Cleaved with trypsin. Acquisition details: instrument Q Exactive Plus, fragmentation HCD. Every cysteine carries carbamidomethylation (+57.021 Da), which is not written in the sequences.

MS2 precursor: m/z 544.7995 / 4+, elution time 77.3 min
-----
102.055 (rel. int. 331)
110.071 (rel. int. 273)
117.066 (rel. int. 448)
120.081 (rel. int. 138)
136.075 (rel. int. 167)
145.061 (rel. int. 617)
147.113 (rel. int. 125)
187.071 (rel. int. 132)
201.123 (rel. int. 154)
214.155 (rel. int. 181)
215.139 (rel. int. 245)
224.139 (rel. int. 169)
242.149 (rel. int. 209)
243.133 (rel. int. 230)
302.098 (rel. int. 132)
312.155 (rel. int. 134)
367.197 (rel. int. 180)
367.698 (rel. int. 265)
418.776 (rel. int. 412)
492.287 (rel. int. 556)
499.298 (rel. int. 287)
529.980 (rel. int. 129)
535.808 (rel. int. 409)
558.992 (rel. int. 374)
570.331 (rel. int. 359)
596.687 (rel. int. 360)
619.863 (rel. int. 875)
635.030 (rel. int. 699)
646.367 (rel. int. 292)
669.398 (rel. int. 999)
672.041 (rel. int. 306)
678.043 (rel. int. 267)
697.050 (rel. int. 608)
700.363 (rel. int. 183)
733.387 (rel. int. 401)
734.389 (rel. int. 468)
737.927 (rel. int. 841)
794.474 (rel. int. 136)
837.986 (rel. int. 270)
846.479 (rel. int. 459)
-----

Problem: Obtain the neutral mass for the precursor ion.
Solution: By the relation M = (m/z − 1.00728) × 4, M is 2175.169 Da.

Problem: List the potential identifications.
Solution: SGEDLSLHVVTSDVIRPVPR, probability 99%

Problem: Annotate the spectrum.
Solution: y12(2+) at 669.398, y11(2+) at 619.863, y13(2+) at 737.927, y17(3+) at 635.030, b2 at 145.061, y19(3+) at 697.050, y13(3+) at 492.287, a2 at 117.066, y7(2+) at 418.776, y15(3+) at 558.992, y16(3+) at 596.687, y10(2+) at 570.331, imm E at 102.055, imm H at 110.071, y15(2+) at 837.986, y18(3+) at 678.043, internal-LS at 201.123, y14(2+) at 794.474, internal-GE at 187.071, internal-GED at 302.098, y14(3+) at 529.980

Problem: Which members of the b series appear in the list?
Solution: b2.

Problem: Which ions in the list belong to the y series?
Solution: y7, y10, y11, y12, y13, y14, y15, y16, y17, y18 and y19.

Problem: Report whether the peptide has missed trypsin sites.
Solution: None present.